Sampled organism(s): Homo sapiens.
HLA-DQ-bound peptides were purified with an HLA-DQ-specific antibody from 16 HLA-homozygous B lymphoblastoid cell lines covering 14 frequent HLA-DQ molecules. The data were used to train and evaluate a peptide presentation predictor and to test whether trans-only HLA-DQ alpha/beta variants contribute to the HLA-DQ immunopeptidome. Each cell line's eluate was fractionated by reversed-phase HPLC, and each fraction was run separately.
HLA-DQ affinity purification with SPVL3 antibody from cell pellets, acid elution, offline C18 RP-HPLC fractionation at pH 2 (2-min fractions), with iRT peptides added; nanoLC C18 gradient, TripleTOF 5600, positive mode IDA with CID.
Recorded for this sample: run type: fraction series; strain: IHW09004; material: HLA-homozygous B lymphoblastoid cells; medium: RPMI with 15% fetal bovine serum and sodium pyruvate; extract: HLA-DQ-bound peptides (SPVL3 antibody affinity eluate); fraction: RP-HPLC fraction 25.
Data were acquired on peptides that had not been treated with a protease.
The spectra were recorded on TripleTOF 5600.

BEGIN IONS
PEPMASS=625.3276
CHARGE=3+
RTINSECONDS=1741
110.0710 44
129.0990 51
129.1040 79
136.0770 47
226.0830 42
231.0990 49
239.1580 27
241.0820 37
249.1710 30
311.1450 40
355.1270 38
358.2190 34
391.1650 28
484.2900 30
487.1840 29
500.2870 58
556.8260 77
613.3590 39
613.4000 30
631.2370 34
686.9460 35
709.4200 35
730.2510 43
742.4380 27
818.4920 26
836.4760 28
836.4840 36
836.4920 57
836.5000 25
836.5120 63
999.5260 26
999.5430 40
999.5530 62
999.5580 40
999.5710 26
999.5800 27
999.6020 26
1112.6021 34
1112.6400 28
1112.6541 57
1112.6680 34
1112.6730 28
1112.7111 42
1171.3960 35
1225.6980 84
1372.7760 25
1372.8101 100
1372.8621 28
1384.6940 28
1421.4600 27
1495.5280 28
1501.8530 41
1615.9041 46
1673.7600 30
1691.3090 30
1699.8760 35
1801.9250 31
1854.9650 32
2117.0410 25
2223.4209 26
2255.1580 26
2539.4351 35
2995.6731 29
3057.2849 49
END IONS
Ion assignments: 836.50 y7, 999.56 y8 +Y, 500.29 y8^2, 1112.64 y9 +L, 556.83 y9^2, 1225.70 y10 +I, 613.36 y10^2, 1372.81 y11 +F, 1501.85 y12 +E, 1615.90 y13 +N, 818.49 y7-18, 742.44 y12-18^2, 241.08 b2-18, 355.13 b3-18, 631.24 b5-18, 231.10 a2, 391.17 int. NEF, 136.08 imm Y
Peptide: EENEFILYAVRKSIY
Estimated probability: 99%
Modifications: none; Calculated mass: 1872.9622 Da; Intensity explained: 33%; Bond coverage: 7 of 14